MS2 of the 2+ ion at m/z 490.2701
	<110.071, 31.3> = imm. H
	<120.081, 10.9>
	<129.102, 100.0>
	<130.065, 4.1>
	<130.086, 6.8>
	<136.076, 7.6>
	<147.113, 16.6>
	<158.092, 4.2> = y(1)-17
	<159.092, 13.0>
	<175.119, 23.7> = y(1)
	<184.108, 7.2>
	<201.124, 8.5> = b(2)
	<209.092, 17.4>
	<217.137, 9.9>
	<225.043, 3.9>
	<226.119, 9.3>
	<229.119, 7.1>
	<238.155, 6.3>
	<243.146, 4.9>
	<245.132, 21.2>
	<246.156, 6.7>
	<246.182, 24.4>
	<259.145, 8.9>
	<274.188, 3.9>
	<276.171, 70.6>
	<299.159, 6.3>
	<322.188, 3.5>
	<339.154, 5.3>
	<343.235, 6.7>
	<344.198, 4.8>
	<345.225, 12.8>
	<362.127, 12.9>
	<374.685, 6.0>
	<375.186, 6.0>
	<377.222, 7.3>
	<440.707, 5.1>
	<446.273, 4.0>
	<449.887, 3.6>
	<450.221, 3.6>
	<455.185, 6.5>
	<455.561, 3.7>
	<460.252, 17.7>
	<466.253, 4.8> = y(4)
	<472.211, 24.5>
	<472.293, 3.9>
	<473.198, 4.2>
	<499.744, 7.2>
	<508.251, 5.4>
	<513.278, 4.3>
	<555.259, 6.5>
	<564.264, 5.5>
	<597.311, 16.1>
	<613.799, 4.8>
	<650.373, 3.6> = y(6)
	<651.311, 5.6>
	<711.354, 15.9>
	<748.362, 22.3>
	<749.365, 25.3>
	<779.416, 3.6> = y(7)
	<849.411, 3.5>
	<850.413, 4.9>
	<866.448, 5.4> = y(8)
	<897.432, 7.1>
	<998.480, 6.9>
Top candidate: ISEALGPHR
Conf.: probable
Modifications: none
Chemical formula: C42H70N14O13
Error: +1.0 ppm
Backbone bonds with an ion: 5 of 8
Observed mass: 978.526 Da

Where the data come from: enzyme=trypsin. Peptides were fragmented with HCD and the spectra were recorded on Orbitrap Exploris 480.